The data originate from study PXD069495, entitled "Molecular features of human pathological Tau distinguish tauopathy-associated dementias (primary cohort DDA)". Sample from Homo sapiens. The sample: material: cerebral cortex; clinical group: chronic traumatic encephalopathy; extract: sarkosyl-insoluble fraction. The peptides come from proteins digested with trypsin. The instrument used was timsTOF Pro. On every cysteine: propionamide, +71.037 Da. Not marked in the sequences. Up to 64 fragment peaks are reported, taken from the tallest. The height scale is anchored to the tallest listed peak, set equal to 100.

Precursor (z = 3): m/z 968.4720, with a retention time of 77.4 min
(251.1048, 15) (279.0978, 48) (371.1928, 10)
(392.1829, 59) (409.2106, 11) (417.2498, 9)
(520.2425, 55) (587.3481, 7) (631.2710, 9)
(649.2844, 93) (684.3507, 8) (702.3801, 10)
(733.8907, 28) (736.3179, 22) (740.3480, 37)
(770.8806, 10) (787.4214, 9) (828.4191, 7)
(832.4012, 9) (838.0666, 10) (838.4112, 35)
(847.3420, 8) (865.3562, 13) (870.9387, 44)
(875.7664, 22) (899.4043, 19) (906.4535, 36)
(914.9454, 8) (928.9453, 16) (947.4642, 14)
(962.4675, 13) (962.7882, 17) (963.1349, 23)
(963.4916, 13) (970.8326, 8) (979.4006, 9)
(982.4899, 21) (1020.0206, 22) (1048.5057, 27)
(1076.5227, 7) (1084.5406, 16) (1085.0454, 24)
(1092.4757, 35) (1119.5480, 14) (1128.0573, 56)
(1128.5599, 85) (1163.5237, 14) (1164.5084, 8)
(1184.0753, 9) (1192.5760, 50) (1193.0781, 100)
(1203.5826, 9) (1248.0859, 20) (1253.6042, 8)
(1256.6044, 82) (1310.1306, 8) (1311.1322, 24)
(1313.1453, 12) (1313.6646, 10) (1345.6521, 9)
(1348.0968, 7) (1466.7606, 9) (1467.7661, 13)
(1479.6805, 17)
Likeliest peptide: DYIQESENIASLHNQITACDAVLER (high)
Modifications: only the fixed ones | Calculated monoisotopic mass: 2902.3767 Da | Error: +6.0 ppm | Protein match: Vacuolar protein sorting-associated protein 52 homolog (VPS52, Q8N1B4) | Location: 101-125 | Precursor neutral mass: 2902.394 Da | Order not shown by the fragments: D1-Y2, S11-L12, H13-I16, A18-C19, A21-V22, L23-R25
Labelled peaks:
251.1048  a2
279.0978  b2
371.1928  internal IQE
392.1829  b3
417.2498  y3
520.2425  b4
587.3481  y5
631.2710  b5-H2O
649.2844  b5
702.3801  y6
736.3179  b6
770.8806  y13++
847.3420  b7-H2O
865.3562  b7
870.9387  y15++
875.7664  y23+++
906.4535  y16++
947.4642  y8
962.4675  p-H2O+++
962.7882  p-NH3+++
979.4006  b8
1020.0206  y18++
1048.5057  y9
1084.5406  y19++
1085.0454  y19++ isotope
1092.4757  b9
1119.5480  y20-NH3++
1128.0573  y20++
1128.5599  y20++ isotope
1163.5237  b10
1184.0753  y21-NH3++
1192.5760  y21++
1193.0781  y21++ isotope
1248.0859  y22-NH3++
1256.6044  y22++
1313.1453  y23++